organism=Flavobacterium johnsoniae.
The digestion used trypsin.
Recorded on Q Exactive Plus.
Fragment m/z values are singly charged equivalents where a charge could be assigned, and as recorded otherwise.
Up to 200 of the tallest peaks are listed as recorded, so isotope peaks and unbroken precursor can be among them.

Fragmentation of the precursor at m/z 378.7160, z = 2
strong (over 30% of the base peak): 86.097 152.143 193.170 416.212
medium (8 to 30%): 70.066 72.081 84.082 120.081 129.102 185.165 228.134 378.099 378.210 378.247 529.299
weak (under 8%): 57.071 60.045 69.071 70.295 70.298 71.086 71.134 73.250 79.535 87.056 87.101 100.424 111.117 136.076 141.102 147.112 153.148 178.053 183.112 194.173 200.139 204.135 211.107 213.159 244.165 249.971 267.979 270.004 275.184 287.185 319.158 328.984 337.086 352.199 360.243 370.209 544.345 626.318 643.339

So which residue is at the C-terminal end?
K, lysine.

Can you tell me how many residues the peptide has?
Residues: 7.

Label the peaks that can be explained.
147.112 (y1 +K), 204.135 (y2 +G), 319.158 (y3 +S[Formyl]), 416.212 (y4 +P), 529.299 (y5 +L), 643.339 (y6 +N), 228.134 (b2 +IN), 129.102 (y1-H2O), 626.318 (y6-NH3), 211.107 (b2-NH3), 200.139 (a2), 370.209 (precursor-NH3²⁺), 70.066 (imm(P)), 84.082 (imm(K-NH3)), 86.097 (imm(L/I)), 87.056 (imm(N)), 87.101 (imm(L/I) 13C)

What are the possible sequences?
INLPS[Formyl]GK
Probability: 90%